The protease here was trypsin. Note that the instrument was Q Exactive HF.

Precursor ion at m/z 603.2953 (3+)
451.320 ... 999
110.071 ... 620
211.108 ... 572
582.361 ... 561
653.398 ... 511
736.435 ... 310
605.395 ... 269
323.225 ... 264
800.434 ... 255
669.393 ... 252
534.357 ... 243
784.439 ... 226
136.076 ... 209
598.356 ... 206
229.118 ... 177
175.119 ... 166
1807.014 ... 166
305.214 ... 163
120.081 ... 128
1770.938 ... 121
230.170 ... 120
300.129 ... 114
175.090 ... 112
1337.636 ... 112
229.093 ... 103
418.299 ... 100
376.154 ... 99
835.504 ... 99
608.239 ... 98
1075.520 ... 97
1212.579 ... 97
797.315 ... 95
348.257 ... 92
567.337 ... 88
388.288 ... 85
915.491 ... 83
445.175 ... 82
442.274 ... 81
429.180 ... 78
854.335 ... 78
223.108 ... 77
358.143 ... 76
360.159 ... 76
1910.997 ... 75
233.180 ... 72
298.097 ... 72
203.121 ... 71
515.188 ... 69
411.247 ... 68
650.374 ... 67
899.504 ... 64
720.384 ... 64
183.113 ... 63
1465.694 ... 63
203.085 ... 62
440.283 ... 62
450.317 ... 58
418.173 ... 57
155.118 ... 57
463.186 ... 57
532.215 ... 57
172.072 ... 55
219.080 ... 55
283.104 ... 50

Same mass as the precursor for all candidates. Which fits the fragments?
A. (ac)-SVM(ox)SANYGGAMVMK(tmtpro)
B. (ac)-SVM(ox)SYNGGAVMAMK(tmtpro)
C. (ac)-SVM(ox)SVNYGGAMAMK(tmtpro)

(ac)-SVM(ox)SYNGGAVMAMK(tmtpro), listed as B.

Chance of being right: 99%
Peak identities: 136.08 (Y immonium) | 211.11 (b2-H2O) | 229.09 (internal NGG) | 229.12 (b2) | 300.13 (internal NGGA) | 305.21 (intact tag) | 358.14 (b3-H2O) | 376.15 (b3) | 445.18 (b4-H2O) | 451.32 (y1) | 463.19 (b4) | 582.36 (y2) | 608.24 (b5-H2O) | 653.40 (y3) | 784.44 (y4) | 797.32 (b7) | 854.34 (b8)